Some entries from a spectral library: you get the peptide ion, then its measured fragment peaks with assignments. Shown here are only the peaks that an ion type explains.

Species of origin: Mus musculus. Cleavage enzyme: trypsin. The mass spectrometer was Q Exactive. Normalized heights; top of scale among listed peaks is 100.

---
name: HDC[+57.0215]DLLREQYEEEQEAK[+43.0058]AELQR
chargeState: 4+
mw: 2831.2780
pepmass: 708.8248
mz: [101.071, 102.055, 110.071, 136.075, 175.118, 201.087, 240.096, 241.081, 253.092, 258.108, 259.091, 286.150, 303.177, 416.260, 528.149, 545.302, 598.331, 616.340, 641.232, 658.941, 721.804, 770.414, 787.440, 841.451, 850.849, 858.474, 970.490, 987.521, 1014.920, 1023.427, 1167.518, 1330.578, 1459.624, 1588.666, 1689.721, 1717.713, 1827.746, 1845.765, 1956.781, 1974.814, 2045.845]
intensity: [7.9, 18.5, 19.2, 2.3, 13.0, 4.6, 8.1, 13.7, 14.0, 9.5, 2.6, 2.9, 9.1, 27.6, 7.8, 33.3, 2.5, 100.0, 3.3, 2.9, 2.5, 26.1, 15.8, 20.2, 2.9, 17.6, 10.1, 2.4, 3.5, 2.8, 21.9, 36.6, 58.1, 81.7, 5.6, 79.9, 8.9, 53.9, 9.2, 41.6, 44.3]
ann: ["Imm-Q", "Imm-E", "Imm-H", "Imm-Y", "y1", "internal EA", "internal EQ-H2O", "internal EE-H2O", "b2", "internal EQ", "internal EE", "y2-NH3", "y2", "y3", "b4", "y4", "y5-H2O", "y5", "b5", "b15+++", "b11-NH3++", "y6-NH3", "y6", "y7-NH3", "b13-NH3++", "y7", "y8-NH3", "y8", "b16-NH3++", "b16++", "b9", "b10", "b11", "b12", "a13", "b13", "b14-H2O", "b14", "b15-H2O", "b15", "b16"]
P(correct): 0.90